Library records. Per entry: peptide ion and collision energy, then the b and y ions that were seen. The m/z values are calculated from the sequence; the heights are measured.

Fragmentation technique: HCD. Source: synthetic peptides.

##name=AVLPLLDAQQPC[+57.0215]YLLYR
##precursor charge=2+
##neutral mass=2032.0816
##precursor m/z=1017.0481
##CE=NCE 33
- (171.113,250) b2
- (175.119,134) y1
- (284.197,75) b3
- (338.182,120) y2
- (381.250,88) b4
- (451.266,102) y3
- (494.334,77) b5
- (564.350,67) y4
- (607.418,22) b6
- (727.414,46) y5
- (793.482,14) b8
- (875.453,75) y14^2+
- (887.444,42) y6
- (921.540,10) b9
- (931.995,14) y15^2+
- (984.497,999) y7
- (1049.599,10) b10
- (1112.556,284) y8
- (1240.614,281) y9
- (1311.651,347) y10
- (1426.678,531) y11
- (1539.762,226) y12
- (1652.846,82) y13
- (1749.899,240) y14
$$$$

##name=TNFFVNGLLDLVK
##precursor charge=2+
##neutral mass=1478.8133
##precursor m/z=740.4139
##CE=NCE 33
- (147.113,220) y1
- (216.098,999) b2
- (246.181,216) y2
- (359.265,150) y3
- (363.166,404) b3
- (474.292,98) y4
- (757.482,160) y7
- (871.525,336) y8
- (970.593,372) y9
- (1117.662,212) y10
- (1264.730,285) y11
$$$$

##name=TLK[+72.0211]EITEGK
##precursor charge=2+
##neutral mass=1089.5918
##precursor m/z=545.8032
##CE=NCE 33
- (147.113,143) y1
- (204.134,245) y2
- (215.139,202) b2
- (333.177,107) y3
- (415.255,138) b3
- (434.225,345) y4
- (438.737,206) y7^2+
- (495.279,79) y8^2+
- (544.298,85) b4
- (547.309,241) y5
- (657.382,30) b5
- (676.351,505) y6
- (876.467,999) y7
- (989.551,53) y8
$$$$

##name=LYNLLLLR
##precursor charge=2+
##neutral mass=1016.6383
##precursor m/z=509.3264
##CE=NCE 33
- (175.119,122) y1
- (277.155,135) b2
- (288.203,56) y2
- (391.198,128) b3
- (401.287,165) y3
- (504.282,25) b4
- (514.371,305) y4
- (617.366,9) b5
- (627.455,228) y5
- (741.498,999) y6
- (904.561,290) y7
$$$$

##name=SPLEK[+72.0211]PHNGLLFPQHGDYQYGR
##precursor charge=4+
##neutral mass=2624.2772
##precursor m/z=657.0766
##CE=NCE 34
- (175.119,319) y1
- (185.092,481) b2
- (232.140,60) y2
- (298.176,161) b3
- (395.204,73) y3
- (427.219,64) b4
- (494.237,210) y12^3+
- (498.220,686) y8^2+
- (523.262,73) y4
- (562.249,68) y9^2+
- (573.301,84) b10^2+
- (610.776,711) y10^2+
- (629.843,61) b11^2+
- (634.640,148) y16^3+
- (666.990,315) y17^3+
- (684.310,278) y11^2+
- (686.326,569) y5
- (733.696,75) y18^3+
- (740.852,102) y12^2+
- (776.710,103) y19^3+
- (801.353,189) y6
- (814.405,129) y20^3+
- (858.374,999) y7
- (882.926,237) y15^2+
- (951.456,106) y16^2+
- (995.433,574) y8
- (999.982,356) y17^2+
- (1123.492,104) y9
- (1220.544,708) y10
- (1367.613,89) y11
- (1480.697,98) y12
$$$$

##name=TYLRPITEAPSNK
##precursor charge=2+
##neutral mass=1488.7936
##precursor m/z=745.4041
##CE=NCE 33
- (147.113,157) y1
- (261.156,250) y2
- (265.118,83) b2
- (348.188,91) y3
- (445.241,543) y4
- (516.278,207) y5
- (523.287,74) b9^2+
- (534.303,186) b4
- (744.440,80) b6
- (746.368,34) y7
- (845.488,79) b7
- (956.505,174) y9
- (974.531,718) b8
- (1045.568,999) b9
- (1225.690,46) y11
- (1229.652,197) b11
- (1343.695,111) b12
$$$$